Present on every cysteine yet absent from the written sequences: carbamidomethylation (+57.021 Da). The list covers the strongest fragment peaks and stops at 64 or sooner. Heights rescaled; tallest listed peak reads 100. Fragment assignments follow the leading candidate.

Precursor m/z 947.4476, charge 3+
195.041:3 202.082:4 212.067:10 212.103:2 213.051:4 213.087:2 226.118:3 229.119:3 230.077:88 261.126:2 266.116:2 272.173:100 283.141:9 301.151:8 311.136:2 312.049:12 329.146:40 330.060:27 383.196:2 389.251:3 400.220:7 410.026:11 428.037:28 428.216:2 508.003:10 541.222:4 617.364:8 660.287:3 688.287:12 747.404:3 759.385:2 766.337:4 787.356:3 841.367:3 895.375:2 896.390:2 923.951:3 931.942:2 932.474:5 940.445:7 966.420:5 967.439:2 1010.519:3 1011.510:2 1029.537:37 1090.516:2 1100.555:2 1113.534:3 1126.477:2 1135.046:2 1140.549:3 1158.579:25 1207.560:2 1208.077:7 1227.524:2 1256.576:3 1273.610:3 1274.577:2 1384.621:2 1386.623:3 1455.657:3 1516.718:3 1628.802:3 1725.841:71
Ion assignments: 389.251: y3 +TLR; 617.364: y5 +VE; 932.474: y7 +WE; 1029.537: y8 +P; 1158.579: y9 +E; 1273.610: y10 +D; 1628.802: y13 +LNQ; 1725.841: y14 +P; 931.942: y15++ +H; 230.077: b2 +DN; 329.146: b3 +V; 428.216: b4 +V; 1011.510: y8-H2O; 1140.549: y9-H2O; 1384.621: y11-NH3; 212.067: b2-H2O; 213.051: b2-NH3; 311.136: b3-H2O; 202.082: a2; 301.151: a3; 229.119: internal-EV
Possible sequences:
1. DNVVFSCGVHPLNQDEPWEVETLR: near certain, 99%
Modified residues: only the fixed ones
Elemental formula: C124H186N34O41S
Calculated mass: 2839.3235 Da
Precursor mass error: -0.9 ppm
Matched intensity: 51%
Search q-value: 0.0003
Precursor neutral mass: 2839.321 Da
Residues whose order the peaks leave open: D1-N2, F5-V9, L12-Q14, W18-E19, V20-E21, T22-R24
Likely interfering peptide: DGKVETYFVALDETGHVM[Oxidation]NSGYQTCAEYDTDPR, charge 4, m/z 946.91; its peaks: 272.173: y2; 400.220: b4; 766.337: y6; 895.375: y7; 940.445: b8; 966.420: y8

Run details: Phosphopeptide enrichment by HAMMOC; proteomics LC-MS/MS processed with MaxQuant. The protease used was trypsin.